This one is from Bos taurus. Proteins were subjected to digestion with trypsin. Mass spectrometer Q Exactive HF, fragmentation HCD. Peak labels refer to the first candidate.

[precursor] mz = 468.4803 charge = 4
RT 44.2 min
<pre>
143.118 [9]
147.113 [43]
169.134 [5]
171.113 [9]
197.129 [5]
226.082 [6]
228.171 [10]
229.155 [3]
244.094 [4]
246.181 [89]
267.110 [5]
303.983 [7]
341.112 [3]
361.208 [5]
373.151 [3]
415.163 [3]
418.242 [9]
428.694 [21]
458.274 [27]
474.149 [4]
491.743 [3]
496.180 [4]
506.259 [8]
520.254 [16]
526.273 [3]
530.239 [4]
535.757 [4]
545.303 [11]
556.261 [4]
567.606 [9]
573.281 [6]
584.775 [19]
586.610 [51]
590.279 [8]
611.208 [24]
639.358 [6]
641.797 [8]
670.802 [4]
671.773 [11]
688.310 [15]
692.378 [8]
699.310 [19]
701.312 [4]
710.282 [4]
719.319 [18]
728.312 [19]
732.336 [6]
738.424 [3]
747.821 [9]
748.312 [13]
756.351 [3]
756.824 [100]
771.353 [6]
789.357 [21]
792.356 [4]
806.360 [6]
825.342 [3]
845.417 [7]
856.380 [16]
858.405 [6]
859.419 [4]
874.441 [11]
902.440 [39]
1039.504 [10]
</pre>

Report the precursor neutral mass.
Computed: 1869.892 Da. Method: (m/z − 1.00728) × 4.

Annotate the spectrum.
y1 +K (147.113) | y2 +V (246.181) | y3 +D (361.208) | y5 +ND (590.279) | y6 +E (719.319) | y7 +H (856.380) | y7(2+) (428.694) | y9(2+) +TI (535.757) | y14(3+) (567.606) | y15(3+) +G (586.610) | b2 +LG (171.113) | b8 (902.440) | y2-H2O (228.171) | y2-NH3 (229.155) | y6-H2O (701.312) | a2 (143.118) | a8 (874.441) | ENDD internal (474.149) | HEND internal (496.180)

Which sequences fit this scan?
LGLMRDDTIHENDDVK (99%)